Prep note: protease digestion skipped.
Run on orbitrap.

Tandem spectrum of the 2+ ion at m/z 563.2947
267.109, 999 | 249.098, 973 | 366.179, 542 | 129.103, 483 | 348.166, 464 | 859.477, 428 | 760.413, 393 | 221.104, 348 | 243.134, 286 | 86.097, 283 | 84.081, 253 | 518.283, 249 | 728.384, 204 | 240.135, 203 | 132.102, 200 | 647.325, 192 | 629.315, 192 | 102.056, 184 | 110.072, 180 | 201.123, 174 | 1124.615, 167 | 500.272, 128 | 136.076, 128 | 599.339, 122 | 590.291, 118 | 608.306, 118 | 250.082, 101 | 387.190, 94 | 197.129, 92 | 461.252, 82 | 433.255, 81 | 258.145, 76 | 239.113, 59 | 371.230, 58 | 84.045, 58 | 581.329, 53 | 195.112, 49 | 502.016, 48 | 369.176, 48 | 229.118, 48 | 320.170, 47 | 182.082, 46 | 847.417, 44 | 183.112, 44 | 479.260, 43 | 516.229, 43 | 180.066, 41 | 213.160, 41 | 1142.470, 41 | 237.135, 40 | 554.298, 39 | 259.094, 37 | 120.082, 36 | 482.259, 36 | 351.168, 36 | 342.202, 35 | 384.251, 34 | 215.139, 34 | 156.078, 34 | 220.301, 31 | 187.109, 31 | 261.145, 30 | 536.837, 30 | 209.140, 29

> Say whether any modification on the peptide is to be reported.
No.

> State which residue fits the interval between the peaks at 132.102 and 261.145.
Here the gap is 129.043, a match for glutamate (E) with its residue mass of 129.043.

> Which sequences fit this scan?
* EHVIEKEEL, secure, 99%

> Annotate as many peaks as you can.
m/z 84.045: E-H2O immonium
m/z 84.081: K-NH3 immonium
m/z 86.097: L/I immonium
m/z 102.056: a1
m/z 110.072: H immonium
m/z 132.102: y1
m/z 209.140: int HV-CO
m/z 213.160: int VI
m/z 237.135: int HV
m/z 239.113: a2
m/z 240.135: b4++
m/z 243.134: y2-H2O
m/z 249.098: b2-H2O
m/z 258.145: int EK
m/z 259.094: int EE
m/z 261.145: y2
m/z 267.109: b2
m/z 342.202: int VIE
m/z 348.166: b3-H2O
m/z 366.179: b3
m/z 369.176: int EKE-H2O
m/z 371.230: int IEK
m/z 387.190: int EKE
m/z 461.252: b4-H2O
m/z 479.260: b4
m/z 500.272: y4-H2O
m/z 516.229: int EKEE
m/z 518.283: y4
m/z 590.291: b5-H2O
m/z 608.306: b5
m/z 629.315: y5-H2O
m/z 647.325: y5
m/z 760.413: y6
m/z 859.477: y7

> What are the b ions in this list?
b2, b3, b4 and b5.